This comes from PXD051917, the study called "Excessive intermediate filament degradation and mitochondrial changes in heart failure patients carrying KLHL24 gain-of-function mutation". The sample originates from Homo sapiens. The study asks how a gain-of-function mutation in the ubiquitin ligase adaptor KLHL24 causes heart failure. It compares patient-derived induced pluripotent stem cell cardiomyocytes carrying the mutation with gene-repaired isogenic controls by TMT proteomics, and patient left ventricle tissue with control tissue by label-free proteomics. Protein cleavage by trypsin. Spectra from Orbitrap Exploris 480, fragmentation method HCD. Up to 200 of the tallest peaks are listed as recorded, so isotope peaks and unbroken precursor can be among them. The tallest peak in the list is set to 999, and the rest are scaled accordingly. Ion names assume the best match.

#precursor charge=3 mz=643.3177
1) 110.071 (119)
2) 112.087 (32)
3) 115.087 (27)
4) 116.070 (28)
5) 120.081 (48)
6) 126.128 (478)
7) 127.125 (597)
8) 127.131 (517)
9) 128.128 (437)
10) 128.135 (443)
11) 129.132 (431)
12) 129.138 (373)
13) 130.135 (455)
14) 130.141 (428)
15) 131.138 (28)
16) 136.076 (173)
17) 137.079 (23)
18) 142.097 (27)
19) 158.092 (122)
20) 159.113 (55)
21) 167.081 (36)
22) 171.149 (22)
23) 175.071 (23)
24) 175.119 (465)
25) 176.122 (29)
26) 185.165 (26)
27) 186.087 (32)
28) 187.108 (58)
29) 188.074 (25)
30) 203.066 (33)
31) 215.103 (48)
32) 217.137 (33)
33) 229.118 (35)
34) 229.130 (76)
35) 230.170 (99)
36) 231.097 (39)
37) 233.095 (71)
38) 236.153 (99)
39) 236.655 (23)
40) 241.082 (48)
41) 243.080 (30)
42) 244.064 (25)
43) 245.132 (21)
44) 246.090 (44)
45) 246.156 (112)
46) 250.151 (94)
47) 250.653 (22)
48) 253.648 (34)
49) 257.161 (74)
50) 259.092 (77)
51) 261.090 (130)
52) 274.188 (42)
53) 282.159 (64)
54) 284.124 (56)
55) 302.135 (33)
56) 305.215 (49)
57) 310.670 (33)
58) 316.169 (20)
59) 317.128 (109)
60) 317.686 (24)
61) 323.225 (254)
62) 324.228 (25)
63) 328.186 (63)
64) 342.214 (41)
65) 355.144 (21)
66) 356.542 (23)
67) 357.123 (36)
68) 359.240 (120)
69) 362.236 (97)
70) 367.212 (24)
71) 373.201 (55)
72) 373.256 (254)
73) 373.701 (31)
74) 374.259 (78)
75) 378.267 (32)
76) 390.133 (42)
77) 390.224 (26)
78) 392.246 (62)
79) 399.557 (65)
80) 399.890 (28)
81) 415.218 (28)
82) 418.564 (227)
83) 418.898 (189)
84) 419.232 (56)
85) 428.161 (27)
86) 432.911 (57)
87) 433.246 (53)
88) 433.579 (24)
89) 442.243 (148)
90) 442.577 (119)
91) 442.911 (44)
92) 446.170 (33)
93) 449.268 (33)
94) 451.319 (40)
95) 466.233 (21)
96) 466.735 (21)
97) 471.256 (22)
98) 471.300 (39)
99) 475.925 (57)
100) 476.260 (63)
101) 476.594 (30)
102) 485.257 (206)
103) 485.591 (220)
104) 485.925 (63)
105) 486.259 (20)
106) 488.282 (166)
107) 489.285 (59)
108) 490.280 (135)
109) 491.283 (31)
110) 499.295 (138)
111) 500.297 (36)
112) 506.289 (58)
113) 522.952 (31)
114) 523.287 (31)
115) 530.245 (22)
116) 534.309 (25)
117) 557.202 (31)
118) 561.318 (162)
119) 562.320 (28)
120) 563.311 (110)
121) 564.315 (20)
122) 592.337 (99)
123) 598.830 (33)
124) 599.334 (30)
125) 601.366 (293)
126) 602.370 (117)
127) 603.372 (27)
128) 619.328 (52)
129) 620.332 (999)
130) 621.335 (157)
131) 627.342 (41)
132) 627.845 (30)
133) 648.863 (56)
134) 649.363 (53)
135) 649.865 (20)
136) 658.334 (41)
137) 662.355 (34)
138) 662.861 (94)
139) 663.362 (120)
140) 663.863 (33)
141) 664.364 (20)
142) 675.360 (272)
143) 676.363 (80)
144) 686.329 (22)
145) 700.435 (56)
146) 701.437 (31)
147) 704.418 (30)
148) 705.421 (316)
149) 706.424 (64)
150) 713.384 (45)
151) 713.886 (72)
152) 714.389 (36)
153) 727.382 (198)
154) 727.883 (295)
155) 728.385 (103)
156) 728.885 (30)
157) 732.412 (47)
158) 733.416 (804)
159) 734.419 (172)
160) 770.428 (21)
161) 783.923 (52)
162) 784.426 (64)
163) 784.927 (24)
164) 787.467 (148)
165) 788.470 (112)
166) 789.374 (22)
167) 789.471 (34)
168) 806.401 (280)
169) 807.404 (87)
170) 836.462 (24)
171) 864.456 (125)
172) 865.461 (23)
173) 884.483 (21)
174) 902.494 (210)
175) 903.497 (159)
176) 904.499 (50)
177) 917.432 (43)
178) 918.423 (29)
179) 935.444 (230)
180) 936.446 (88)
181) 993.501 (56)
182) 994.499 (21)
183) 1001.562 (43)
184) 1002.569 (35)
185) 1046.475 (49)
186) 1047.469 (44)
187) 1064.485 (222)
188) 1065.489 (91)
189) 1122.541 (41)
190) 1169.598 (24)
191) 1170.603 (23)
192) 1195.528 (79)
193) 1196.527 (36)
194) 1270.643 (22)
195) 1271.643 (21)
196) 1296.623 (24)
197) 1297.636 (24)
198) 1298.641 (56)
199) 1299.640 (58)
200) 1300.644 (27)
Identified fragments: 175.119: y1 +R | 246.156: y2 +A | 359.240: y3 +L | 490.280: y4 +M | 561.318: y5 +A | 675.360: y6 +N | 806.401: y7 +M | 935.444: y8 +E | 1064.485: y9 +E | 1195.528: y10 +M | 392.246: b1 +[TMTpro]-S | 449.268: b2 +G | 506.289: b3 +G | 563.311: b4 +G | 620.332: b5 +G | 733.416: b6 +L | 864.456: b7 +M | 993.501: b8 +E | 1122.541: b9 +E | 158.092: y1-NH3 | 229.130: y2-NH3 | 342.214: y3-NH3 | 658.334: y6-NH3 | 789.374: y7-NH3 | 917.432: y8-H2O | 918.423: y8-NH3 | 1046.475: y9-H2O | 488.282: b3-H2O | 592.337: a5 | 705.421: a6 | 836.462: a7 | 186.087: internal NA | 217.137: internal LM-CO | 231.097: internal EE-CO | 233.095: internal ME-CO | 241.082: internal EE-H2O | 243.080: internal ME-H2O | 245.132: internal LM | 246.090: internal MN | 259.092: internal EE | 261.090: internal ME | 316.169: internal AML | 317.128: internal MNA | 390.133: internal MEE | 446.170: internal EMNA | 112.087: immonium R-NH3 | 305.215: whole tag | 126.128: tag reporter | 127.125: tag reporter | 127.131: tag reporter | 128.128: tag reporter | 128.135: tag reporter | 129.132: tag reporter | 129.138: tag reporter | 130.135: tag reporter | 130.141: tag reporter | 131.138: tag reporter | 176.122: y1 isotope | 489.285: b3-H2O isotope | 491.283: y4 isotope | 562.320: y5 isotope | 564.315: b4 isotope | 621.335: b5 isotope | 676.363: y6 isotope | 706.424: a6 isotope | 734.419: b6 isotope | 807.404: y7 isotope | 865.461: b7 isotope | 936.446: y8 isotope | 994.499: b8 isotope | 1047.469: y9-H2O isotope | 1065.489: y9 isotope | 1196.527: y10 isotope
Call: [TMTpro]-SGGGGLMEEMNAMLAR
Conf.: 0.99
Competing matches: none
Mods: a TMTpro tag on the N-terminus | Intensity explained: 59% | Bond coverage: 15 of 15 | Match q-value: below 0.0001 | From protein: Vasodilator-stimulated phosphoprotein (VASP, P50552) | Location: 258-273 | Precursor neutral mass: 1926.931 Da